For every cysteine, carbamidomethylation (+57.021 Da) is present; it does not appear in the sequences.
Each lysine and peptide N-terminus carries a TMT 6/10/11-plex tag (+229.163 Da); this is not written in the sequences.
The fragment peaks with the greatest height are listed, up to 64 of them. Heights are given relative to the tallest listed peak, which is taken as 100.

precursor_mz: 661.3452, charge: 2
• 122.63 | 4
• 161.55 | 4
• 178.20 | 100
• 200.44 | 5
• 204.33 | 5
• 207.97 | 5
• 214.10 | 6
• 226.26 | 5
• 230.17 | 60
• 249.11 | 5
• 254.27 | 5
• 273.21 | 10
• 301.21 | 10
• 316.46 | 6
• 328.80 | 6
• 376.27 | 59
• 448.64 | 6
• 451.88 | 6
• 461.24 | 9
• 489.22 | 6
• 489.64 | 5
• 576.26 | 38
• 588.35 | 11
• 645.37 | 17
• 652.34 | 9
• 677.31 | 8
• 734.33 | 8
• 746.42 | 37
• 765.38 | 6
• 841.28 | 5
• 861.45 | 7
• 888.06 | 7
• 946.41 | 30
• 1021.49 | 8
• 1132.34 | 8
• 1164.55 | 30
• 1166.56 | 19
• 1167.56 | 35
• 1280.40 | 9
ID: ACDTGPDK [99%]
Modified residues: only the fixed ones; Molecular formula: C49[13C]8H94N12[15N]2O19S; Backbone bonds with an ion: 6 of 7; Source protein: Ankyrin repeat and SOCS box protein 3 (Asb3, Q9WV72); Taxon: Mus musculus; Observed mass: 1320.676 Da
Fragment annotation: 230.17 -> intact tag, 273.21 -> a1+, 301.21 -> b1+, 376.27 -> y1+, 461.24 -> b2+, 576.26 -> b3+, 588.35 -> y3+, 645.37 -> y4+, 652.34 -> prec-H2O++, 677.31 -> b4+, 734.33 -> b5+, 746.42 -> y5+, 861.45 -> y6+, 946.41 -> b7+, 1021.49 -> y7+

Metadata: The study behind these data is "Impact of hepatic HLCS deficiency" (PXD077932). Origin (species): Mus musculus. Conditions of this sample: run type: fraction series; material: liver; genotype: Hlcs floxed; time: 24 h fasted; tmt mix: eGFP-injected control and iCre-injected Hlcs liver knockout; fraction: 21. Peptides were generated by digestion with trypsin. Acquisition: HCD on Orbitrap Fusion Lumos.